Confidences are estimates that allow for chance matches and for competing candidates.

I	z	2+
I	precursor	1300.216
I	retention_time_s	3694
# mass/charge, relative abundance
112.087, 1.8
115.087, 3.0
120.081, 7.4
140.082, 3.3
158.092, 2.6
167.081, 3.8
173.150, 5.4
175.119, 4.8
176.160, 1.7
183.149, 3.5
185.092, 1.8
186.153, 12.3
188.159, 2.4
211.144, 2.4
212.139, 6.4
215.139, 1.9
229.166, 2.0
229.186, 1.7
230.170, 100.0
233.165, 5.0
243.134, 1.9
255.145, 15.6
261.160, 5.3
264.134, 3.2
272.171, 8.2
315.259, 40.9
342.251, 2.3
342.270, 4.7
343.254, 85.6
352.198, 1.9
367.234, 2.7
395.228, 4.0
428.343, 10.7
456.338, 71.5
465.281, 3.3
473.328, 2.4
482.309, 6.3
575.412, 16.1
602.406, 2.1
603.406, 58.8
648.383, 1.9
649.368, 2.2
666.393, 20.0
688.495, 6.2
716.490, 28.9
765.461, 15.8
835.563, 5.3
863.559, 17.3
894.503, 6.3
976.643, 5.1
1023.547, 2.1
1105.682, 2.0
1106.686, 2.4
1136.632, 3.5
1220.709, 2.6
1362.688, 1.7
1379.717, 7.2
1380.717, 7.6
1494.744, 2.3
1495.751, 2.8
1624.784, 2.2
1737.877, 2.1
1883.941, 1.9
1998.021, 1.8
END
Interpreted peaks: 175.119 y1, 272.171 y2, 482.309 y4, 666.393 y6, 765.461 y7, 894.503 y8, 1023.547 y9, 1136.632 y10, 1379.717 y12, 1494.744 y13, 1883.941 y16, 343.254 b1, 456.338 b2, 603.406 b3, 716.490 b4, 863.559 b5, 976.643 b6, 1105.682 b7, 1220.709 b8, 158.092 y1-NH3, 255.145 y2-NH3, 465.281 y4-NH3, 648.383 y6-H2O, 649.368 y6-NH3, 1362.688 y12-NH3, 315.259 a1, 428.343 a2, 575.412 a3, 688.495 a4, 835.563 a5, 167.081 PS-H2O internal, 183.149 PL-CO internal, 185.092 PS internal, 211.144 PL internal, 215.139 LE-CO internal, 233.165 LF-CO internal, 243.134 LE internal, 261.160 LF internal, 395.228 PSPL internal, 112.087 R-NH3 immonium, 120.081 F immonium, 230.170 intact tag, 1106.686 b7 M+1, 1380.717 y12 M+1, 1495.751 y13 M+1
Sequences that fit:
* [TMT6plex]-LLFLFLEDNELEEVPSPLPR (confidence 0.99)
Modifications: a TMT 6/10/11-plex tag on the N-terminus; Theoretical neutral mass: 2598.4148 Da; Bond coverage: 16 of 19; Protein: Keratocan (Kera, O35367); Protein positions: 124-143

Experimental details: The sample was sourced from Mus musculus. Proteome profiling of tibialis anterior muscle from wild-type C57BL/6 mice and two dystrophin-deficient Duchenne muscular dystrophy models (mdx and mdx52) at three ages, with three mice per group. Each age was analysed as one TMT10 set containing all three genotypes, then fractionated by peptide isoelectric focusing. Recorded for this sample: strain: C57BL/6 background; material: tibialis anterior muscle; health: mixed: healthy and Duchenne muscular dystrophy models; time: 16 weeks of age; multiplexed genotypes: wild type, mdx, mdx52 (3 mice each); fraction: IEF fraction 15. Protease: trypsin. Instrument used: Q Exactive. Fragmentation used: HCD.